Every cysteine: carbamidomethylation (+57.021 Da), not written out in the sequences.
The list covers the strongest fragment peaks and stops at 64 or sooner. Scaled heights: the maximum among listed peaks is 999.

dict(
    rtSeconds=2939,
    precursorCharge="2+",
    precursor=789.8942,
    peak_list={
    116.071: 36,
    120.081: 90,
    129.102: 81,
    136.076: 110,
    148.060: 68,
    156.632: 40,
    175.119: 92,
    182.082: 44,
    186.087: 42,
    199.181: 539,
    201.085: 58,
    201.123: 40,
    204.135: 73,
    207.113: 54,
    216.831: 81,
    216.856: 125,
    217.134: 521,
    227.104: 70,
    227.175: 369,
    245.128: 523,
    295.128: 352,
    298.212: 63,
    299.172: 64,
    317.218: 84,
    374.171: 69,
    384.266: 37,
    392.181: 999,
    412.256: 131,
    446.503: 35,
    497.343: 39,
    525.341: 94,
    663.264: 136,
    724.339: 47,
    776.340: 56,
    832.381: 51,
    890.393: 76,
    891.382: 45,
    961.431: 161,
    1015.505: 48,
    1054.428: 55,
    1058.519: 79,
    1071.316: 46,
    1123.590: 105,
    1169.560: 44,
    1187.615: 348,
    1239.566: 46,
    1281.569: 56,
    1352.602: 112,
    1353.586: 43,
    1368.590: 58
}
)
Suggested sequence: LLANLKEM[+15.9949]EEPFE
ID confidence: very high, 99%
Error: +5.8 ppm
Bond coverage: 7 of 12
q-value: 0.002
Precursor neutral mass: 1577.774 Da
Residues the ladder does not order: K6-E10
Fragment matches:
y3 392.181
a2 199.181
int(PF) 245.128
int(PF-CO) 217.134
b2 227.175
y2 295.128
b4 412.256
y11 1352.602
b5 525.341
immonium F 120.081
int(EP) 227.104
y3-H2O 374.171
y1 148.060
int(LAN) 299.172
b3 298.212
y10 1281.569
y8 1054.428
y12-H2O^2 724.339
int(AN) 186.087
a5 497.343

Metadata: Species sampled: Homo sapiens. Digestion enzyme: trypsin. The peptide ions were fragmented by HCD; the mass spectrometer was Q Exactive.